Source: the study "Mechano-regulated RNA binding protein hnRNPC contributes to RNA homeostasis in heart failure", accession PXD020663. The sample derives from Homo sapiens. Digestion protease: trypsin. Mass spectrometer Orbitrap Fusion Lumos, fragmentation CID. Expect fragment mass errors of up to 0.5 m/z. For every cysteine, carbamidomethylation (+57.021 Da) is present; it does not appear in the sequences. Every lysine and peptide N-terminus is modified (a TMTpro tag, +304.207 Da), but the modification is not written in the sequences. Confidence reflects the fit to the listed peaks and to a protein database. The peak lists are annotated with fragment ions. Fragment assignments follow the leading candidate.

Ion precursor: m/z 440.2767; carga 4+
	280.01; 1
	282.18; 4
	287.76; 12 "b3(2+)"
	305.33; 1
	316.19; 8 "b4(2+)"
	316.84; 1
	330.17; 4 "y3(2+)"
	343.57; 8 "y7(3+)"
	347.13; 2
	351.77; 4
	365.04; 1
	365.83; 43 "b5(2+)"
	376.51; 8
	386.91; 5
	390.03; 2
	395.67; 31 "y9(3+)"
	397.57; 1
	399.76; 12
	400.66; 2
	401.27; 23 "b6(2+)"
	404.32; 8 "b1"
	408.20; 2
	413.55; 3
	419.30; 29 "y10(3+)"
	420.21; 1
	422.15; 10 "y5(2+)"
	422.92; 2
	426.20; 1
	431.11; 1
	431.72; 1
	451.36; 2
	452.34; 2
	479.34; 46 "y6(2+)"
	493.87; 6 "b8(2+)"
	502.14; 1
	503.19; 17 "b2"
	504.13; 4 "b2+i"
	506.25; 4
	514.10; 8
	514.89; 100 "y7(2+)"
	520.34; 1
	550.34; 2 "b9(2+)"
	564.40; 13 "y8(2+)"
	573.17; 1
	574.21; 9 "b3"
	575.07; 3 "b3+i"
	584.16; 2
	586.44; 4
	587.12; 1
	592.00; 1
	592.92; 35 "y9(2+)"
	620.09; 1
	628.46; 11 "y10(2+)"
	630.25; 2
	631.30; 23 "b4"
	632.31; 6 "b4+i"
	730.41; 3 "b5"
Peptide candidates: {"VVAGVANALAHK": "secure"}
Modified residues: only the fixed ones
Calculated mass: 1757.0809 Da
Mass error: -1.8 ppm
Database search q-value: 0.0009